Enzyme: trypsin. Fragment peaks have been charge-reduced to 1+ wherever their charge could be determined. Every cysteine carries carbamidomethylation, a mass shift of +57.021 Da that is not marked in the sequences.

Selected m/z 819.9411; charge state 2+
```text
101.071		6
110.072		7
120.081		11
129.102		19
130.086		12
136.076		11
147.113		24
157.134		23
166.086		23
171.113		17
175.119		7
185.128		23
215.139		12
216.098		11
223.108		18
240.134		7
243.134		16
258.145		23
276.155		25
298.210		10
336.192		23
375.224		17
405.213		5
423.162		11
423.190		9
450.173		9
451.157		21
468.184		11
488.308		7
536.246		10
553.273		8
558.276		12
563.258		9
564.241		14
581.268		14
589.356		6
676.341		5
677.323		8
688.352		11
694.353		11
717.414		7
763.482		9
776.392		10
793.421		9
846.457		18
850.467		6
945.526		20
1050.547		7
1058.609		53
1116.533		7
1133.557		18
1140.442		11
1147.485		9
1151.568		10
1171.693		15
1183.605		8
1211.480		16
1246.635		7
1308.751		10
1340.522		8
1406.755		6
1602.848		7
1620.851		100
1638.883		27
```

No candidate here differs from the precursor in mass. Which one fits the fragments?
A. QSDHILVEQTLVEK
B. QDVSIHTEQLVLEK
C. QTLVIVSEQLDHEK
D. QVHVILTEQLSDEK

Final answer: A, QSDHILVEQTLVEK. b and y ion matches: 17 for A, 4 for B, 2 for C and 2 for D.

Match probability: 99%
Ions assigned: 147.11 y1 +K | 276.16 y2 +E | 375.22 y3 +V | 488.31 y4 +L | 589.36 y5 +T | 717.41 y6 +Q | 846.46 y7 +E | 945.53 y8 +V | 1058.61 y9 +L | 1171.69 y10 +I | 1308.75 y11 +H | 216.10 b2 +QS | 468.18 b4 +DH | 581.27 b5 +I | 694.35 b6 +L | 793.42 b7 +V | 1151.57 b10 +EQT | 129.10 y1-H2O | 130.09 y1-NH3 | 258.15 y2-H2O | 1406.76 y12-NH3 | 450.17 b4-H2O | 451.16 b4-NH3 | 563.26 b5-H2O | 564.24 b5-NH3 | 676.34 b6-H2O | 677.32 b6-NH3 | 776.39 b7-NH3 | 1133.56 b10-H2O | 1246.64 b11-H2O | 101.07 a1 | 553.27 a5 | 215.14 TL internal | 110.07 Imm-H